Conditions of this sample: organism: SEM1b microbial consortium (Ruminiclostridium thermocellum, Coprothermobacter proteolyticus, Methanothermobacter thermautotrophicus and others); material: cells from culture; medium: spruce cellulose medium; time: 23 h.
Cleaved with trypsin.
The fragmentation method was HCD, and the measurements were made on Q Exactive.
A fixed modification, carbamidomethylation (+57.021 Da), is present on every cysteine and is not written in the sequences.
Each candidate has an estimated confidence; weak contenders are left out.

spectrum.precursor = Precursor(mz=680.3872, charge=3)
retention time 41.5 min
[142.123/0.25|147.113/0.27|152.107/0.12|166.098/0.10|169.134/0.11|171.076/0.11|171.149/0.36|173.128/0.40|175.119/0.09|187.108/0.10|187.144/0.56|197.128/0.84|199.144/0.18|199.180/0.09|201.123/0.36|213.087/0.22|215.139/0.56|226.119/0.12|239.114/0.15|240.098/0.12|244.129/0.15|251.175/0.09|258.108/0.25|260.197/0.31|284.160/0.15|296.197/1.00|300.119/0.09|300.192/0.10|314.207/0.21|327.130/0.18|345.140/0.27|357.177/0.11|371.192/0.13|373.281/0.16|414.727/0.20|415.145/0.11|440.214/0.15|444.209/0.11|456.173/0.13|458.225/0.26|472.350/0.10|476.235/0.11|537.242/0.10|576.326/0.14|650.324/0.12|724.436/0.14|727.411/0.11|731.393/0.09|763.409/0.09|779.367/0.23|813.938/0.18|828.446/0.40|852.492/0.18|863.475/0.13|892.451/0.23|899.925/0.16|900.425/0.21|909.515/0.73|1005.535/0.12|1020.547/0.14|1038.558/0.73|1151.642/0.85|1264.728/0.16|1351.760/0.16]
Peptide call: LTVVSSTSIIEGGAHDVILK
Match confidence: very high
Not ruled out: nothing close
Formula: C90H155N23O30
Monoisotopic mass: 2038.1310 Da
Share of listed intensity explained: 62%
Source protein: IMP dehydrogenase (Cthe_0681, A3DD87)
Protein positions: 474-493
Species: Acetivibrio thermocellus
Measured neutral mass: 2038.140 Da
Order taken from the database: L1-T2, S5-T7, G13-A14, H15-D16
Fragment annotation: b3-H2O+ 296.197, y11+ 1151.642, b2-H2O+ 197.128, y9+ 909.515, y10+ 1038.558, b2+ 215.139, y3++ 187.144, TV-CO internal 173.128, VV-CO internal 171.149, TV internal 201.123, y2+ 260.197, y1+ 147.113, b3+ 314.207, VV internal 199.144, y16++ 813.938, y8+ 852.492, y12+ 1264.728, y3+ 373.281, y13+ 1351.760, y11++ 576.326, y6+ 724.436, y10-H2O+ 1020.547, y17++ 863.475, IEGG internal 357.177, VS internal 187.108, y4+ 472.350, TVV internal 300.192